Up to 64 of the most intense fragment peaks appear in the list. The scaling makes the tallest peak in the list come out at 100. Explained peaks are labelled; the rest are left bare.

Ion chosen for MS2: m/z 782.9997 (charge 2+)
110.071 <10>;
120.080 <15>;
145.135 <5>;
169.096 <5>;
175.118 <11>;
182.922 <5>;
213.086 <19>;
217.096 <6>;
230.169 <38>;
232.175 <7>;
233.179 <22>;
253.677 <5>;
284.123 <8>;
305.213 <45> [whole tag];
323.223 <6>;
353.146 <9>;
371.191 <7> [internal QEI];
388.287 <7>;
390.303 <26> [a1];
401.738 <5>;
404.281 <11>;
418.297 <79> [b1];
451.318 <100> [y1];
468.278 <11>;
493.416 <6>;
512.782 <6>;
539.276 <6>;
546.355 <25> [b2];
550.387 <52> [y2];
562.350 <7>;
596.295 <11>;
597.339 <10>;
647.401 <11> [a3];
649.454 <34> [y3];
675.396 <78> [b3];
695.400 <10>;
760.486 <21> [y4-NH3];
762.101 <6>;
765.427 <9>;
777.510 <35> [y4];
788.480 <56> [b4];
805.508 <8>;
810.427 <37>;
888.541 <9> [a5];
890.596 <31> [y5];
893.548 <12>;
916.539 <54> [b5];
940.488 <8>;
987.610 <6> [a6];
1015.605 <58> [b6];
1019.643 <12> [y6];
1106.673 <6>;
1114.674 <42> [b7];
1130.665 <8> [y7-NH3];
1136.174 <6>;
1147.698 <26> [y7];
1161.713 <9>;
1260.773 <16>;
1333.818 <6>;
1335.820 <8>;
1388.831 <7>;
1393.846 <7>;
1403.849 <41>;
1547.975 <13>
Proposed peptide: (+304.21)-IQEIQVVK(+304.21) (prob. 99%)
Modifications: a TMTpro tag on the N-terminus and a TMTpro tag on K8
Calculated mass: 1563.9845 Da
Error: +0.2 ppm
Backbone bonds with an ion: 7 of 7
From protein: Large ribosomal subunit protein bL19m (Mrpl19, Q9D338)
Precursor neutral mass: 1563.985 Da
Order not shown by the fragments: none

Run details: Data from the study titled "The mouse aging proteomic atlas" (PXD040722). Species: Mus musculus. For digestion, trypsin was used. The experiment used Orbitrap Fusion Lumos as its mass spectrometer.